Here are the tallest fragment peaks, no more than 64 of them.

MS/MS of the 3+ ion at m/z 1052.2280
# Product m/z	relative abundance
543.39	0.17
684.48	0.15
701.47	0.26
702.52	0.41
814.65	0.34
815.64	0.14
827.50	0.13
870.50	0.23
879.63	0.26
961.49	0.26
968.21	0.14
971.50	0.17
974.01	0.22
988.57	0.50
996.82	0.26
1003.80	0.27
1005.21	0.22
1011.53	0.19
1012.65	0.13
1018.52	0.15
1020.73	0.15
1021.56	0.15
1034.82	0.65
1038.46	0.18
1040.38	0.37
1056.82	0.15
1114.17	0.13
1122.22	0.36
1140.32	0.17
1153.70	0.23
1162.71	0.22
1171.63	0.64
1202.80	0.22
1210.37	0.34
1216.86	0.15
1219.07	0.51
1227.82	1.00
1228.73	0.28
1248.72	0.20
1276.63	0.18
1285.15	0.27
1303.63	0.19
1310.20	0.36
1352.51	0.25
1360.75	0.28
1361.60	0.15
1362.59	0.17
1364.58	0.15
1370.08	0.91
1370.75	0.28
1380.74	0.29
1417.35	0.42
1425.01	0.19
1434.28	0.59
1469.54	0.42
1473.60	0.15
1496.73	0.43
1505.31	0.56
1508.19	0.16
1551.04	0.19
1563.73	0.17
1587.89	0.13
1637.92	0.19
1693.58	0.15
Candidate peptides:
1. QVEALANKNDIAIGISTGGSSTNVINGLQAAK | probable, 90%
Modifications: none | Chemical formula: C133H228N40O48 | Calculated mass: 3153.6630 Da | Bond coverage: 9 of 31 | Order not shown by the fragments: Q1-A4, L5-I13, G14-I15, T17-V24, G27-L28, Q29-A30, A31-K32
Fragment matches: 684.48 -> y(7)-NH3, 701.47 -> y(7), 814.65 -> y(8), 815.64 -> y(8) isotope, 1005.21 -> b(21)-H2O^2+, 1227.82 -> b(25)^2+, 1285.15 -> b(26)^2+, 1360.75 -> b(28)-H2O^2+, 1364.58 -> y(28)^2+, 1370.08 -> b(28)^2+, 1380.74 -> b(13), 1425.01 -> b(29)-H2O^2+, 1469.54 -> b(30)^2+, 1551.04 -> b(15), 1637.92 -> b(16)

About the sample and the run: Species in the dataset: Bathymodiolus thermophilus and Bathymodiolus azoricus. Conditions of this sample: material: gill tissue. Protease: trypsin. Low-resolution MS/MS; allow 0.5 m/z on fragment masses.